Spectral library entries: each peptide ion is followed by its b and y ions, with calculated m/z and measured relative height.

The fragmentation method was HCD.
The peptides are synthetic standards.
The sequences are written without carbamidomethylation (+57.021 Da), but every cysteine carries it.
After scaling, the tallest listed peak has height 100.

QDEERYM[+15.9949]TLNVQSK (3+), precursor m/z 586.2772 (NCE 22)
[
{234.145, 10%} (y2)
{244.093, 20%} (b2)
{461.272, 20%} (y4)
{550.276, 20%} (y9++)
{575.315, 100%} (y5)
{628.327, 30%} (y10++)
{688.399, 30%} (y6)
{692.848, 40%} (y11++)
{757.369, 60%} (y12++)
{789.446, 40%} (y7)
{814.883, 40%} (y13++)
]

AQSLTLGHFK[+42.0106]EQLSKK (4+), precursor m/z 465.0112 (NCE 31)
[
{147.113, 10%} (y1)
{200.103, 25%} (b2)
{275.208, 7%} (y2)
{287.135, 3%} (b3)
{362.240, 14%} (y3)
{415.231, 3%} (y10+++)
{452.926, 4%} (y11+++)
{475.324, 8%} (y4)
{486.609, 6%} (y12+++)
{524.303, 2%} (y13+++)
{525.303, 6%} (y8++)
{593.833, 19%} (y9++)
{603.382, 5%} (y5)
{622.343, 59%} (y10++)
{678.885, 35%} (y11++)
{729.409, 100%} (y12++)
{732.425, 8%} (y6)
{785.951, 5%} (y13++)
{902.531, 8%} (y7)
{1049.599, 13%} (y8)
{1243.679, 4%} (y10)
]

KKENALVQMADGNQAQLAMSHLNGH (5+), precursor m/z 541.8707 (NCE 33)
[
{129.102, 51%} (b2++)
{156.077, 100%} (y1)
{213.098, 17%} (y2)
{257.197, 4%} (b2)
{289.146, 11%} (y5++)
{327.141, 20%} (y3)
{332.662, 16%} (y6++)
{342.706, 10%} (b6++)
{371.874, 2%} (b10+++)
{386.240, 2%} (b3)
{392.240, 10%} (b7++)
{398.182, 21%} (y7++)
{433.701, 41%} (y8++)
{440.225, 20%} (y4)
{456.269, 30%} (b8++)
{467.238, 5%} (b13+++)
{490.243, 37%} (y9++)
{500.283, 3%} (b4)
{521.789, 19%} (b9++)
{554.272, 15%} (y10++)
{557.308, 11%} (b10++)
{571.320, 10%} (b5)
{577.284, 15%} (y5)
{589.790, 15%} (y11++)
{614.821, 15%} (b11++)
{643.332, 11%} (b12++)
{653.820, 1%} (y12++)
{664.316, 24%} (y6)
{684.404, 16%} (b6)
{700.354, 11%} (b13++)
{712.342, 2%} (y20+++)
{764.383, 7%} (b14++)
{783.472, 11%} (b7)
{795.357, 13%} (y7)
{799.901, 1%} (b15++)
{866.394, 18%} (y8)
{911.531, 6%} (b8)
{979.478, 7%} (y9)
{1042.571, 2%} (b9)
{1107.536, 1%} (y10)
]

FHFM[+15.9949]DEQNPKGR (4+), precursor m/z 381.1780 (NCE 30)
[
{175.119, 20%} (y1)
{191.115, 4%} (y5+++)
{229.148, 56%} (y4++)
{232.140, 52%} (y2)
{285.135, 99%} (b2)
{286.169, 11%} (y5++)
{350.198, 11%} (y6++)
{360.235, 24%} (y3)
{414.720, 11%} (y7++)
{432.203, 82%} (b3)
{457.288, 100%} (y4)
{472.233, 20%} (y8++)
{571.331, 28%} (y5)
{579.238, 4%} (b4)
{694.265, 11%} (b5)
{699.390, 10%} (y6)
]

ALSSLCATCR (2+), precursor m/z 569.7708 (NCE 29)
[
{175.119, 11%} (y1)
{185.128, 44%} (b2)
{272.160, 11%} (b3)
{334.136, 2%} (y5++)
{335.150, 6%} (y2)
{359.193, 9%} (b4)
{390.678, 8%} (y6++)
{434.194, 2%} (y7++)
{436.197, 11%} (y3)
{477.710, 11%} (y8++)
{507.234, 28%} (y4)
{667.265, 100%} (y5)
{780.349, 32%} (y6)
{867.381, 30%} (y7)
{954.413, 68%} (y8)
]

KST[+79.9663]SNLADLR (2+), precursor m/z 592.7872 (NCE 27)
[
{175.119, 4%} (y1)
{216.134, 8%} (b2)
{288.203, 100%} (y2)
{397.148, 9%} (b3)
{403.230, 3%} (y3)
{474.267, 6%} (y4)
{484.180, 2%} (b4)
{587.351, 5%} (y5)
{598.223, 2%} (b5)
{701.394, 6%} (y6)
{711.307, 3%} (b6)
{788.426, 26%} (y7)
{897.371, 53%} (b8)
{969.440, 3%} (y8)
{1010.455, 2%} (b9)
{1056.472, 7%} (y9)
]

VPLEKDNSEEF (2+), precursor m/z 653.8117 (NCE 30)
[
{166.086, 46%} (y1)
{197.128, 23%} (b2)
{295.129, 13%} (y2)
{310.213, 6%} (b3)
{439.255, 8%} (b4)
{506.751, 10%} (b9++)
{511.203, 2%} (y4)
{567.350, 2%} (b5)
{571.272, 30%} (b10++)
{604.278, 100%} (y10++)
{682.377, 3%} (b6)
{796.420, 5%} (b7)
{868.368, 12%} (y7)
{883.452, 4%} (b8)
{997.411, 22%} (y8)
{1012.495, 23%} (b9)
{1110.495, 33%} (y9)
{1141.537, 14%} (b10)
{1207.548, 21%} (y10)
]